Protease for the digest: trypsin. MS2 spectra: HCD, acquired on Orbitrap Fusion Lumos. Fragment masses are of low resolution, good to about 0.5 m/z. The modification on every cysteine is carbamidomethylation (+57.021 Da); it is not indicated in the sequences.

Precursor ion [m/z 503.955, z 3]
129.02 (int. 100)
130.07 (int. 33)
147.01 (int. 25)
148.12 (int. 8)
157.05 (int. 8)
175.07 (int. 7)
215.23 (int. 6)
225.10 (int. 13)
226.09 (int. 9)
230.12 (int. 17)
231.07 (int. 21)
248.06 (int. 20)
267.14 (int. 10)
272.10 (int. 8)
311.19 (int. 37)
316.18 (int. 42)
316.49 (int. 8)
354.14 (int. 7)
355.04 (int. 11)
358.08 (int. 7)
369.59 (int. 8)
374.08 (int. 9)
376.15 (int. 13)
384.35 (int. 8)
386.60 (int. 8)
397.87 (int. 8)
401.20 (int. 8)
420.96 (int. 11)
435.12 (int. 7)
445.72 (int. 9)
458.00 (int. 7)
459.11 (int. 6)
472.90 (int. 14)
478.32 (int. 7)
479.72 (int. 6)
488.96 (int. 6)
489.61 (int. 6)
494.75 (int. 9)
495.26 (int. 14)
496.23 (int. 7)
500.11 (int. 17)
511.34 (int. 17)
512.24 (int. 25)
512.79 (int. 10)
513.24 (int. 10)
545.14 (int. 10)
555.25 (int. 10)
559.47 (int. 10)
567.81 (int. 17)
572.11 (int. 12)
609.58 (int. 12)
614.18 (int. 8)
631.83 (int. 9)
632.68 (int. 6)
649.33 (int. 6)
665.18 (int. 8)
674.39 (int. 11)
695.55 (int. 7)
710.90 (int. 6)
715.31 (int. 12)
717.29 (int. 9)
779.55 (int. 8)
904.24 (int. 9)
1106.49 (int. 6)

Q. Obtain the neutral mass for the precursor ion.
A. Take the m/z, subtract 1.00728, multiply what remains by 3, and you get 1508.843 Da.

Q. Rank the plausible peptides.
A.
#1 RLNKHEENLKTK (0.99)

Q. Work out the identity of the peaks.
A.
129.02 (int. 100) [a1 or y1-H2O]
130.07 (int. 33) [n/a]
147.01 (int. 25) [y1]
148.12 (int. 8) [n/a]
157.05 (int. 8) [n/a]
175.07 (int. 7) [n/a]
215.23 (int. 6) [n/a]
225.10 (int. 13) [n/a]
226.09 (int. 9) [n/a]
230.12 (int. 17) [y2-H2O]
231.07 (int. 21) [y2-NH3]
248.06 (int. 20) [y2]
267.14 (int. 10) [n/a]
272.10 (int. 8) [n/a]
311.19 (int. 37) [n/a]
316.18 (int. 42) [b5-H2O(2+)]
316.49 (int. 8) [n/a]
354.14 (int. 7) [n/a]
355.04 (int. 11) [n/a]
358.08 (int. 7) [n/a]
369.59 (int. 8) [n/a]
374.08 (int. 9) [n/a]
376.15 (int. 13) [y3]
384.35 (int. 8) [n/a]
386.60 (int. 8) [n/a]
397.87 (int. 8) [n/a]
401.20 (int. 8) [n/a]
420.96 (int. 11) [n/a]
435.12 (int. 7) [n/a]
445.72 (int. 9) [n/a]
458.00 (int. 7) [n/a]
459.11 (int. 6) [n/a]
472.90 (int. 14) [n/a]
478.32 (int. 7) [n/a]
479.72 (int. 6) [n/a]
488.96 (int. 6) [n/a]
489.61 (int. 6) [n/a]
494.75 (int. 9) [n/a]
495.26 (int. 14) [b4-NH3]
496.23 (int. 7) [n/a]
500.11 (int. 17) [y8(2+)]
511.34 (int. 17) [b8(2+)]
512.24 (int. 25) [b4]
512.79 (int. 10) [n/a]
513.24 (int. 10) [n/a]
545.14 (int. 10) [n/a]
555.25 (int. 10) [n/a]
559.47 (int. 10) [n/a]
567.81 (int. 17) [b9(2+)]
572.11 (int. 12) [n/a]
609.58 (int. 12) [n/a]
614.18 (int. 8) [n/a]
631.83 (int. 9) [b10(2+)]
632.68 (int. 6) [n/a]
649.33 (int. 6) [b5]
665.18 (int. 8) [n/a]
674.39 (int. 11) [n/a]
695.55 (int. 7) [n/a]
710.90 (int. 6) [n/a]
715.31 (int. 12) [y6-NH3]
717.29 (int. 9) [n/a]
779.55 (int. 8) [n/a]
904.24 (int. 9) [n/a]
1106.49 (int. 6) [n/a]

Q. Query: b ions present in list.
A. b4, b5, b8, b9 and b10.

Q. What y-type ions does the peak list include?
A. y1, y2, y3 and y8.